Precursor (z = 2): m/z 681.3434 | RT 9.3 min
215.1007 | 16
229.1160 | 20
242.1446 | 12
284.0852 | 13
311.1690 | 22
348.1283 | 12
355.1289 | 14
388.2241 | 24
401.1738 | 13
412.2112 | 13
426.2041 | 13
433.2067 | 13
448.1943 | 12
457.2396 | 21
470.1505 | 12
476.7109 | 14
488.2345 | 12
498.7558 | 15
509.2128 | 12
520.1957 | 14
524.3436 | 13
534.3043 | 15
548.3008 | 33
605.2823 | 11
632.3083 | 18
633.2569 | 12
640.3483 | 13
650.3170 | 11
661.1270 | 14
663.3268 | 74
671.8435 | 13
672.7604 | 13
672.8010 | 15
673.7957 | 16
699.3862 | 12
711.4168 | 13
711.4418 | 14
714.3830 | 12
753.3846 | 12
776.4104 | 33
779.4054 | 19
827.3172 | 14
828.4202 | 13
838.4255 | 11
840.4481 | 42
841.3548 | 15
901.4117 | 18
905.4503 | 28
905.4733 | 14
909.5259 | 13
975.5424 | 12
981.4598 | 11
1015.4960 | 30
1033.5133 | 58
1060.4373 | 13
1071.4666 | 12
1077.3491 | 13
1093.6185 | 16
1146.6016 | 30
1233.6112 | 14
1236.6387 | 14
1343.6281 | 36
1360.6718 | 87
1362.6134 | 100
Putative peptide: (+57.02)-ASLQELDLSSNK
Posterior probability: 0.85
Other candidates: none close
Precursor error: -8.2 ppm
Bond coverage: 7 of 11
Taxon: Mus musculus
Observed mass: 1360.672 Da
Stretches of unproven order: L8-K12
Ion assignments:
| m/z | ion |
|---|---|
| 311.1690 | b3-H2O |
| 457.2396 | b4 |
| 548.3008 | y5 |
| 663.3268 | y6 |
| 776.4104 | y7 |
| 905.4503 | y8 |
| 1015.4960 | y9-H2O |
| 1033.5133 | y9 |
| 1146.6016 | y10 |
| 1233.6112 | y11 |

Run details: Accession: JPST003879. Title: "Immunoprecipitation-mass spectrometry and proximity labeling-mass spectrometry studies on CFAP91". The sample was taken from Mus musculus. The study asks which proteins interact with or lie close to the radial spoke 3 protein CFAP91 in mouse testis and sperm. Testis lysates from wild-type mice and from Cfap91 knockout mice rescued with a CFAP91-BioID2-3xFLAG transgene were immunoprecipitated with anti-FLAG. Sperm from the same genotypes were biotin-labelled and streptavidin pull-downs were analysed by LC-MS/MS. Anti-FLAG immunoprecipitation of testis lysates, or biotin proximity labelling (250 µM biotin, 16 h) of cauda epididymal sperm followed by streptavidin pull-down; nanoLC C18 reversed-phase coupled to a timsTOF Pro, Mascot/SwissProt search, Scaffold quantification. Conditions of this sample: method: nanoLC-MS/MS, timsTOF Pro. Digestion of the proteins employed trypsin.